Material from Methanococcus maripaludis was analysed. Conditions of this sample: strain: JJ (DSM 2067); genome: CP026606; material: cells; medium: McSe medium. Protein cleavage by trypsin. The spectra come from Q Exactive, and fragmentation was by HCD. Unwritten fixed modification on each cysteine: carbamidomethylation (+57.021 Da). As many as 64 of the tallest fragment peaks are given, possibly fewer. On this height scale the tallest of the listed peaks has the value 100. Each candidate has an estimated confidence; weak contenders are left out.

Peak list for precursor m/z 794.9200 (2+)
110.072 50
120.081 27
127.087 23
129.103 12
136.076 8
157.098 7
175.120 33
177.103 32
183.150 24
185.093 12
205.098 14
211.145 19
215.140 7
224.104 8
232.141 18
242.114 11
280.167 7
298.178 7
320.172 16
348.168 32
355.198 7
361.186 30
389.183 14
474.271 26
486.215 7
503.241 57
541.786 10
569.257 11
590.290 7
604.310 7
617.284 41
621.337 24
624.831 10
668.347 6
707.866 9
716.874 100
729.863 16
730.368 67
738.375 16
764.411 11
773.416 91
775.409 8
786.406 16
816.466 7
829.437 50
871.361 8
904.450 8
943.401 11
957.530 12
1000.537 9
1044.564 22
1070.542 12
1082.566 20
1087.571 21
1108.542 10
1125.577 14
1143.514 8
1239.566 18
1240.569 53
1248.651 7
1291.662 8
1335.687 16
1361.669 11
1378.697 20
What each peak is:
175.120: y1 +R
503.241: y4 +PAC
617.284: y5 +N
730.368: y6 +L
829.437: y7 +V
1000.537: y8 +K(carb)
1087.571: y9 +S
1291.662: y11 +GF
1378.697: y12 +S
738.375: y13²⁺ +P
211.145: b2 +LP
298.178: b3 +S
355.198: b4 +G
707.866: b13²⁺
486.215: y4-NH3
1070.542: y9-NH3
1361.669: y12-NH3
729.863: y13-NH3²⁺
280.167: b3-H2O
183.150: a2
786.406: prec-NH3²⁺
224.104: internal-PSG-H2O
242.114: internal-PSG
389.183: internal-PSGF
120.081: Imm-F
ID: LPSGFSK(carb)VLNPACR [very likely]
Modified residues: carbamylation on K7
Precursor mass error: +4.0 ppm
Cleavages seen: 11 of 13
Source protein: Large ribosomal subunit protein uL2 (rpl2, Q6LX08)
Protein positions: 144-157
Neutral mass: 1587.825 Da
Residues whose order the peaks leave open: P11-C13